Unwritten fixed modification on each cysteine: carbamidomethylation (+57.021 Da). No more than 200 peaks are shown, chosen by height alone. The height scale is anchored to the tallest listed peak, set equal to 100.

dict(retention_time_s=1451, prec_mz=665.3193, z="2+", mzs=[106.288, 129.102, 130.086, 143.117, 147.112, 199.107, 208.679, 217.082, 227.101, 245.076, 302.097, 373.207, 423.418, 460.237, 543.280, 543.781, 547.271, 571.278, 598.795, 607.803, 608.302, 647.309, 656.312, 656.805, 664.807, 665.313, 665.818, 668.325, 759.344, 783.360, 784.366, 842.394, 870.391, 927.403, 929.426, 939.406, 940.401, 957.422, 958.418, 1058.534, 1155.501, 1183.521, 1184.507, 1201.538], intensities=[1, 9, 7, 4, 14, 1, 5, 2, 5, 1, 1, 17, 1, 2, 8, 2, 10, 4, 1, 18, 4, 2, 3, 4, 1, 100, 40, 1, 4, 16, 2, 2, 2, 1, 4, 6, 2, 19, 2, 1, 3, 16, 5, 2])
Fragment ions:
y1-H2O	129.102
y1-NH3	130.086
y1	147.112
PE-CO internal	199.107
a2	217.082
PE internal	227.101
b2	245.076
b3	302.097
y3	373.207
y4	460.237
y10²⁺	543.280
y10²⁺ M+1	543.781
y5	547.271
b5	571.278
y11-H2O²⁺	598.795
y11²⁺	607.803
y11²⁺ M+1	608.302
precursor-H2O²⁺	656.312
precursor-NH3²⁺	656.805
precursor²⁺	665.313
precursor²⁺ M+1	665.818
b6	668.325
y7	759.344
b7	783.360
b7 M+1	784.366
a8	842.394
b8	870.391
a9	929.426
b9-H2O	939.406
b9-H2O M+1	940.401
b9	957.422
b9 M+1	958.418
b11	1183.521
Top hit: DEGIRPDSSPEK
P(correct): 0.99
PTMs: none | Chemical formula: C54H88N16O23 | Theoretical neutral mass: 1328.6208 Da | Precursor mass error: +2.4 ppm | Backbone bonds with an ion: 9 of 11 | Protein: Probable acetyl-CoA acetyltransferase (RAM_09435, A0A9R0NTK8) | Species: Amycolatopsis mediterranei | Order taken from the database: I4-R5, P10-E11

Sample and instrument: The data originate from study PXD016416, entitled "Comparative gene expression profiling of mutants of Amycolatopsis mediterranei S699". The biological source of the sample is Amycolatopsis mediterranei S699. Sample details: material: cells. Protease used: trypsin. Tandem mass spectra were obtained on Q Exactive.